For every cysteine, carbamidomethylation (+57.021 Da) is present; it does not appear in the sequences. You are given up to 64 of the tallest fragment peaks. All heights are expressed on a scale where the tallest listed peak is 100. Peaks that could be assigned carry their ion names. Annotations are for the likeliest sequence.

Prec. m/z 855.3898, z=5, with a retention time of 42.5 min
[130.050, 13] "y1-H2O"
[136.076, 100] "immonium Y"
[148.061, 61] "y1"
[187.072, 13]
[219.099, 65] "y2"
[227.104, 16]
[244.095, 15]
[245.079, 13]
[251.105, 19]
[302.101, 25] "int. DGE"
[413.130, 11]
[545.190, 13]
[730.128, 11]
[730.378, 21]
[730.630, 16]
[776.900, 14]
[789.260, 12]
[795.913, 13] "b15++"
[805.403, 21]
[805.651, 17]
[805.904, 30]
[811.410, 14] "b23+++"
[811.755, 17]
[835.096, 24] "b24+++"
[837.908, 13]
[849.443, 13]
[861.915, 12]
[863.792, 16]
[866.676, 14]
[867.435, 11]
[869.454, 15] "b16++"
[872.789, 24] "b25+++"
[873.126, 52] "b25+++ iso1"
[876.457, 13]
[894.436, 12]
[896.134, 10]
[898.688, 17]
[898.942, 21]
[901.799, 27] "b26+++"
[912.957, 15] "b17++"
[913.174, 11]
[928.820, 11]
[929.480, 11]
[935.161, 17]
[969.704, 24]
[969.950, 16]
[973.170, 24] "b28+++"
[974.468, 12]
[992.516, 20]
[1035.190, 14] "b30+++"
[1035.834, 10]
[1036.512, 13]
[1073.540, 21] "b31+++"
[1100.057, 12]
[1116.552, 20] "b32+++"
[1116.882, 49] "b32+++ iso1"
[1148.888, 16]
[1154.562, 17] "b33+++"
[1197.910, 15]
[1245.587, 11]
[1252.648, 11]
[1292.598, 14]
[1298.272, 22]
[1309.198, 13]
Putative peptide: SAPEPKKPEENPASKFSSASKYAALSVDGEDENEGEDYAE
Confidence: 0.90
Molecular formula: C182H274N46O73
Share of listed intensity explained: 47%
Bond coverage: 14 of 39
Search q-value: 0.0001
Taxon: Homo sapiens
Residues whose order the peaks leave open: S1-K15, S18-A23, V27-D28, G29-E30, E34-Y38

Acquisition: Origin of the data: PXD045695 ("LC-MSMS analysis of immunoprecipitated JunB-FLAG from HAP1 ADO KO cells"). Source organism: Homo sapiens. The sample: strain: HAP1; material: cells; genotype: ADO knockout, transfected with JUNB-FLAG plasmid; health: chronic myelogenous leukemia derived cell line; treatment: non-targeting control siRNA; dose: 25 nM siRNA; medium: IMDM; extract: JUNB-FLAG immunoprecipitation (Flag-Trap), Arg-C digest. Recorded with HCD fragmentation (instrument: Orbitrap Eclipse).